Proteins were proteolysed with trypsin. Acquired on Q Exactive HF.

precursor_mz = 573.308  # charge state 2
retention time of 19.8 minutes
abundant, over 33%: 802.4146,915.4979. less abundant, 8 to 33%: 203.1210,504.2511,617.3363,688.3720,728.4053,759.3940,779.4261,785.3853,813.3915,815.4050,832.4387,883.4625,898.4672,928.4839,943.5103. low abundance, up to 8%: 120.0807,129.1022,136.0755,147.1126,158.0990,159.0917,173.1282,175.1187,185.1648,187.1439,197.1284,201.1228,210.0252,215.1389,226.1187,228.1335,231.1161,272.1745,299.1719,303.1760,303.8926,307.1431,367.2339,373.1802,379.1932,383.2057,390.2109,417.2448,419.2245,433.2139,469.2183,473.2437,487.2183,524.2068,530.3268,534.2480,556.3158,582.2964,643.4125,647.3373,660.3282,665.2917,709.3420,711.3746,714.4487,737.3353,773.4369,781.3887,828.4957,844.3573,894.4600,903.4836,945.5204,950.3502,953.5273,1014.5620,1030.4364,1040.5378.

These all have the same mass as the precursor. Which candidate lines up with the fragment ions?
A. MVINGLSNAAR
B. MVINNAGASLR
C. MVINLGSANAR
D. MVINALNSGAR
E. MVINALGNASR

D

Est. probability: 99%
Assigned peaks:
175.12  y1
303.18  y3
390.21  y4
504.25  y5
617.34  y6
688.37  y7
802.41  y8
915.50  y9
1014.56  y10
231.12  b2
373.18  y4-NH3
785.39  y8-NH3
898.47  y9-NH3
203.12  a2
228.13  int(IN)
299.17  int(INA)